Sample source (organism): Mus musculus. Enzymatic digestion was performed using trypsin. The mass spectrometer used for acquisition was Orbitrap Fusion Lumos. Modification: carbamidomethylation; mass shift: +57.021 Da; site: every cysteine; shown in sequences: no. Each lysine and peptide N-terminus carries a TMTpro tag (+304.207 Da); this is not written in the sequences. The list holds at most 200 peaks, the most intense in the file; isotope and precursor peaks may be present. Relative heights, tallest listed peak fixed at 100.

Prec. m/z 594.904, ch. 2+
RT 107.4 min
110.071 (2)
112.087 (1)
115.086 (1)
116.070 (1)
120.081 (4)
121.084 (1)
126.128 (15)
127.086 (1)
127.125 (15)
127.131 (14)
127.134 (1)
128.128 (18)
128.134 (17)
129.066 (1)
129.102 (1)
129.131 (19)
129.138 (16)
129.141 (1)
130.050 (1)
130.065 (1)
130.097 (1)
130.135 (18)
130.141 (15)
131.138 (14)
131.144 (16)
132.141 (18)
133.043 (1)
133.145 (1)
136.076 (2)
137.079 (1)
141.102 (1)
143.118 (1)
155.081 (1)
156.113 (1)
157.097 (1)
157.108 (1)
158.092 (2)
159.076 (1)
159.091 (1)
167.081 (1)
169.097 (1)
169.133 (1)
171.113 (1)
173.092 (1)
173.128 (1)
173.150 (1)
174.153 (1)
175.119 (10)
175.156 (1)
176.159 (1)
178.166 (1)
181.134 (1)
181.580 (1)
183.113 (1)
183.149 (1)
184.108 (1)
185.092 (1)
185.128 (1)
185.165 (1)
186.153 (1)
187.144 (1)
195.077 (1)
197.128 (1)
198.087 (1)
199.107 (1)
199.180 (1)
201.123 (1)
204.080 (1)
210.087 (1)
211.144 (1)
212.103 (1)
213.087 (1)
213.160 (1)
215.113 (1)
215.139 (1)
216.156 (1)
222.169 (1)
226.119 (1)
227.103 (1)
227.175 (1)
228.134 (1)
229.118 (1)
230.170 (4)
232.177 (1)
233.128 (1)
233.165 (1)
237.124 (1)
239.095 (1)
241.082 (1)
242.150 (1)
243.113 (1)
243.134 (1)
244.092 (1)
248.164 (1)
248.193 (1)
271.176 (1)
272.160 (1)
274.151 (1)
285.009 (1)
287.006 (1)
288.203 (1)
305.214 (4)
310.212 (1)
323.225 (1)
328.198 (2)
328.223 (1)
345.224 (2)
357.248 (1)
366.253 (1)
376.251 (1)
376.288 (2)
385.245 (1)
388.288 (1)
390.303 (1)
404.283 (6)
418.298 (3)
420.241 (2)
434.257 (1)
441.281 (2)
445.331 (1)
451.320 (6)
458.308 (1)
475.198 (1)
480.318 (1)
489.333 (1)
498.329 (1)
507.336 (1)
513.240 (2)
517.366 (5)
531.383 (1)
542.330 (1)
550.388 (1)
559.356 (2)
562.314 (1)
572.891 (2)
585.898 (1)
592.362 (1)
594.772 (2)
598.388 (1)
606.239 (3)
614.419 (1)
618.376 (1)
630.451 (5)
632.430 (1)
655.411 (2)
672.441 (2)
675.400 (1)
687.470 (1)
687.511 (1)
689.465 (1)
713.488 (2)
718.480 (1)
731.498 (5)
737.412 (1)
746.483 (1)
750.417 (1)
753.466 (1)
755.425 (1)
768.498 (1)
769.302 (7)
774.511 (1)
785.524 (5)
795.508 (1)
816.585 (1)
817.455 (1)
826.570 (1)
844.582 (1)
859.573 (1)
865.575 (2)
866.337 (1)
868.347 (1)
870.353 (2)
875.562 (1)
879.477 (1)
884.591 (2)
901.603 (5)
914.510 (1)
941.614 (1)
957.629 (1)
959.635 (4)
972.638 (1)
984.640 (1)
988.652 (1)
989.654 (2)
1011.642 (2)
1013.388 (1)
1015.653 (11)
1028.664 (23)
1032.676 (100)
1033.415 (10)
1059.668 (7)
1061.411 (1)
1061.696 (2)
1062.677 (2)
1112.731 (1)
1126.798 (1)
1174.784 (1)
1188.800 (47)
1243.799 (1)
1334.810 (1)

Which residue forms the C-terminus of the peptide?
Arginine, written R.

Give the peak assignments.
112.087 (imm R-NH3), 126.128 (tag reporter), 127.125 (tag reporter), 127.131 (tag reporter), 127.134 (tag reporter), 128.128 (tag reporter), 128.134 (tag reporter), 129.131 (tag reporter), 129.138 (tag reporter), 129.141 (tag reporter), 130.135 (tag reporter), 130.141 (tag reporter), 131.138 (tag reporter), 131.144 (tag reporter), 132.141 (tag reporter), 133.145 (tag reporter), 157.108 (y1-H2O), 158.092 (y1-NH3), 175.119 (y1), 271.176 (y2-NH3), 288.203 (y2), 305.214 (tag ion), 328.198 (y3-NH3), 345.224 (y3), 376.288 (a1), 404.283 (b1), 441.281 (y4-NH3), 458.308 (y4), 517.366 (b2), 542.330 (y5-NH3), 559.356 (y5), 585.898 (precursor-H2O++), 630.451 (b3), 655.411 (y6-NH3), 672.441 (y6), 713.488 (b4-H2O), 731.498 (b4), 768.498 (y7-NH3), 785.524 (y7), 816.585 (a5), 826.570 (b5-H2O), 844.582 (b5), 901.603 (b6), 1188.800 (precursor)

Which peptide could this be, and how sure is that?
VLLTLGIR - confident, 99%

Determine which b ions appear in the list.
b1, b2, b3, b4, b5 and b6.

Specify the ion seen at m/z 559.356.
The peak at m/z 559.356 comes from y5, that is, the last 5 residues (TLGIR), charge 1+.

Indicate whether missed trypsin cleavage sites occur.
No site was missed.